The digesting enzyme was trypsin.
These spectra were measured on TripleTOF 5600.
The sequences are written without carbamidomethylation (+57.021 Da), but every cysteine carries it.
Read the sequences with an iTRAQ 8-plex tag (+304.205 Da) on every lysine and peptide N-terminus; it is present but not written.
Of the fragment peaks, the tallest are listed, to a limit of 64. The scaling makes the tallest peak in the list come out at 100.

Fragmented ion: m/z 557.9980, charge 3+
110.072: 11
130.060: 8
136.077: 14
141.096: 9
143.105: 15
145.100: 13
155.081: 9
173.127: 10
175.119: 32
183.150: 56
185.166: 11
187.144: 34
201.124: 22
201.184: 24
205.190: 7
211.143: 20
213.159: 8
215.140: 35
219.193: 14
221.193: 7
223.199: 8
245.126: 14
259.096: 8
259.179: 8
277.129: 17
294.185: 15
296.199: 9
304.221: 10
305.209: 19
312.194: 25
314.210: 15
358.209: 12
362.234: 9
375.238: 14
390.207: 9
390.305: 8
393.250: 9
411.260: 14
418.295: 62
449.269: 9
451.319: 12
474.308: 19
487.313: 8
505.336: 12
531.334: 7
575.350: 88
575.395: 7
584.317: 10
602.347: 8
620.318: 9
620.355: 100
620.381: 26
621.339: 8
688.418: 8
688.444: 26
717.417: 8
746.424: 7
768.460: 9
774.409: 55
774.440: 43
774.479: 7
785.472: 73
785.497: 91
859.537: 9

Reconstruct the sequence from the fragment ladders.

The precursor, m/z 557.9980 with charge state 3+, has neutral mass 1670.972 Da.

y ladder (C-terminus first), start = water + proton (19.018):
y1 175.119: +156.101 = R
y3 375.238: +200.119 = maybe L/I + S, or T + V; order not shown
y4 474.308: +99.070 = V
y5 575.350: +101.042 = T
y6 688.444: +113.094 = L/I
y7 785.497: +97.053 = P
From: last y ion; to: whole peptide (MH+); difference: 886.48 = a stretch of undetermined residues

b series | from N-terminus | start H+ (1.007):
b1 418.295: +417.288 = L/I with the terminal +304.21
b2 505.336: +87.041 = S
b3 620.355: +115.019 = D
b4 717.417: +97.062 = P
b5 774.440: +57.023 = G

b 774.440 plus y 785.497 differs from the neutral mass plus two protons by 113.05 = L/I

Together the steps give LSDPGLPLTV(200.119 Da)R, with each open stretch written as its mass. L stands for leucine or isoleucine, which have the same mass.

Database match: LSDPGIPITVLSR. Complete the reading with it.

200.119 Da is LS, whose residues add up to 200.116.
Total: 1670.987 Da calculated, 1670.972 Da from the precursor.

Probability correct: 99%
Labelled peaks: internal-PG = 155.08, y1 = 175.12, internal-IT-CO = 187.14, internal-TV = 201.12, internal-IT = 215.14, y2-NH3 = 245.13, internal-PIT-H2O = 294.19, internal-ITV-H2O = 296.20, internal-PIT = 312.19, internal-ITV = 314.21, y3-NH3 = 358.21, y3 = 375.24, a1 = 390.31, y7 2+ = 393.25, b1 = 418.30, y4 = 474.31, b2-H2O = 487.31, b2 = 505.34, y5 = 575.35, b3-H2O = 602.35, b3 = 620.36, y6 = 688.44, b4 = 717.42, y7-NH3 = 768.46, b5 = 774.44, y7 = 785.50